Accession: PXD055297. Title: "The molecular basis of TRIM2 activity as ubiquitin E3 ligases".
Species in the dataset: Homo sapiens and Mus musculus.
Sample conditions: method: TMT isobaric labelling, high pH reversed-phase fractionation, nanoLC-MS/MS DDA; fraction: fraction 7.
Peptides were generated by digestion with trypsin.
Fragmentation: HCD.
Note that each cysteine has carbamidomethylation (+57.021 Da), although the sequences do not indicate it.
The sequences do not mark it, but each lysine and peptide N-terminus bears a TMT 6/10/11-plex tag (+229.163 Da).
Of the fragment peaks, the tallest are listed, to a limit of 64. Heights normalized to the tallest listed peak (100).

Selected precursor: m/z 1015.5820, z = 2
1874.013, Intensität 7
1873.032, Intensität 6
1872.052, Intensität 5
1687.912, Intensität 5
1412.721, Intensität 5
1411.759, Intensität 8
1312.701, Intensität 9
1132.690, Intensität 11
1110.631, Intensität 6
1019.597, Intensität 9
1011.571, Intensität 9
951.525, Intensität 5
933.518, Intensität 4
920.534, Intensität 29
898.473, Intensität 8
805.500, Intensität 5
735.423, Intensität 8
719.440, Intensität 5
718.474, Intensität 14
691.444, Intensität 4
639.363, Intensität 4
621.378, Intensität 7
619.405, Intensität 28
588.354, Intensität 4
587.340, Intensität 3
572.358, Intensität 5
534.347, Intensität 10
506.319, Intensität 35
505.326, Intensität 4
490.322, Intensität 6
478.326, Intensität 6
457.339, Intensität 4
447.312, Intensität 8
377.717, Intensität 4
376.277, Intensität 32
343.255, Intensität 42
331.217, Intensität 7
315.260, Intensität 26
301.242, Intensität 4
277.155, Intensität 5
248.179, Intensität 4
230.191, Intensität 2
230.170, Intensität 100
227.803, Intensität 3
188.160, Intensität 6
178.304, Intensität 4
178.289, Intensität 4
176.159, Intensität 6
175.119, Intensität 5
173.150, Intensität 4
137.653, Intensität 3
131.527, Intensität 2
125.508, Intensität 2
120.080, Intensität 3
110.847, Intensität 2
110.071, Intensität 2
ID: LYLVSDVLYNSSAK
Estimated probability: 0.99
Mods: only the fixed ones
Error: -0.3 ppm
Matched intensity: 75%
Cleavages seen: 13 of 13
Order not shown by the fragments: none
Labelled peaks:
230.170,intact tag
343.255,b1
506.319,b2
376.277,y1
920.534,b6
619.405,b3
315.260,a1
718.474,b4
1132.690,b8
534.347,y3
1011.571,y7
1019.597,b7
1312.701,y10
735.423,y5
898.473,y6
1411.759,y11
447.312,y2
621.378,y4
478.326,a2
1110.631,y8
805.500,b5
1687.912,y13
277.155,int(YL)